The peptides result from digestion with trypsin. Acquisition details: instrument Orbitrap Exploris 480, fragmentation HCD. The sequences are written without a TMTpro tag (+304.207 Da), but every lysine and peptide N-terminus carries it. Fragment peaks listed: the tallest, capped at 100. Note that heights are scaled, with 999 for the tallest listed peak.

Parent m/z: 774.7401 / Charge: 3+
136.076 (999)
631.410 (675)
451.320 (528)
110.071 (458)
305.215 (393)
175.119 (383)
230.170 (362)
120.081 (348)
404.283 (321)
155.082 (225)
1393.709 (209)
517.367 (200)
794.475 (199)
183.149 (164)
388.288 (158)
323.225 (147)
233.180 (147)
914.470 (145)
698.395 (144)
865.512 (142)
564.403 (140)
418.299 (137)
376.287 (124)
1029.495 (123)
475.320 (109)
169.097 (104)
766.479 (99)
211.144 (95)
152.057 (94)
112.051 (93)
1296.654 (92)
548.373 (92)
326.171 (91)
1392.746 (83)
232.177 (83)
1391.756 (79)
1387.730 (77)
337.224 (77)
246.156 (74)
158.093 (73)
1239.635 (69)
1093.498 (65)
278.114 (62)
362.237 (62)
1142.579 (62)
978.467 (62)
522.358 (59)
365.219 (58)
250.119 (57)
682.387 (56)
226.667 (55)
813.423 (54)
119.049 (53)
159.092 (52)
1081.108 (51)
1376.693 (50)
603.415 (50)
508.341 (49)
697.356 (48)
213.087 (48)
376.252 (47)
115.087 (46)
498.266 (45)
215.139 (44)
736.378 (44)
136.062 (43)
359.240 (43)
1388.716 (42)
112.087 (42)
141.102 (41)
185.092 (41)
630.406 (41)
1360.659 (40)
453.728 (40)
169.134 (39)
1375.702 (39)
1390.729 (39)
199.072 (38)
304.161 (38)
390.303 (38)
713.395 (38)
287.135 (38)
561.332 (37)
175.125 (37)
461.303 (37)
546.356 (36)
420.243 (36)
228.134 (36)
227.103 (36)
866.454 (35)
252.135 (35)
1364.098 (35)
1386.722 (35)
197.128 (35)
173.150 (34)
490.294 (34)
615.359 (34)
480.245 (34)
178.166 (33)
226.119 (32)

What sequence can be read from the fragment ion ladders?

Precursor m/z = 774.7401, charge = 3+, neutral mass = 2321.198 Da.

y series from the C-terminal end, starting value H2O + H+ (19.018):
y1 175.119: +156.101 = R
y2 246.156: +71.037 = A
y3 359.240: +113.084 = L/I
y5 615.359: +256.119 = possibly Q + Q
y? 978.467: +363.108 = unidentified residues
y? 1093.498: +115.031 = D
y? 1360.659: +267.161 = unidentified residues
MH+ exceeds the last y ion by 961.55, corresponding to unidentified residues

b series from the N-terminal end, starting value H+ (1.007):
b1 404.283: +403.276 = V with the terminal +304.21
b2 517.367: +113.084 = L/I
b3 631.410: +114.043 = N
b4 794.475: +163.065 = Y
b5 865.512: +71.037 = A

Between the cleavages of b 865.512 and y 1360.659, by the precursor mass: 97.04 = P

From these steps alone: VLNYAP[gap 267.161]D[gap 363.108][gap 256.119]LAR. Leu and Ile weigh the same, so both are written L.

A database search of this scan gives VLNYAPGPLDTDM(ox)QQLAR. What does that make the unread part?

267.161: GPL, 267.158 by calculation
363.108: TDM(ox), 363.110 by calculation
256.119: QQ, 256.117 by calculation
The whole peptide comes to 2321.201 Da, against 2321.198 measured.

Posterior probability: 99%
Assigned peaks: 175.119 y1 | 246.156 y2 | 359.240 y3 | 615.359 y5 | 978.467 y8 | 1093.498 y9 | 1360.659 y12 | 404.283 b1 | 517.367 b2 | 631.410 b3 | 794.475 b4 | 865.512 b5 | 158.093 y1-NH3 | 698.395 y6-CH4SO | 813.423 y7-CH4SO | 914.470 y8-CH4SO | 1029.495 y9-CH4SO | 1142.579 y10-CH4SO | 1239.635 y11-CH4SO | 1296.654 y12-CH4SO | 1393.709 y13-CH4SO | 376.287 a1 | 603.415 a3 | 766.479 a4 | 226.119 APG internal | 252.135 PGP internal | 326.171 PLD internal | 365.219 PGPL internal | 480.245 PGPLD internal | 112.087 Imm-R-NH3 | 136.076 Imm-Y | 305.215 whole tag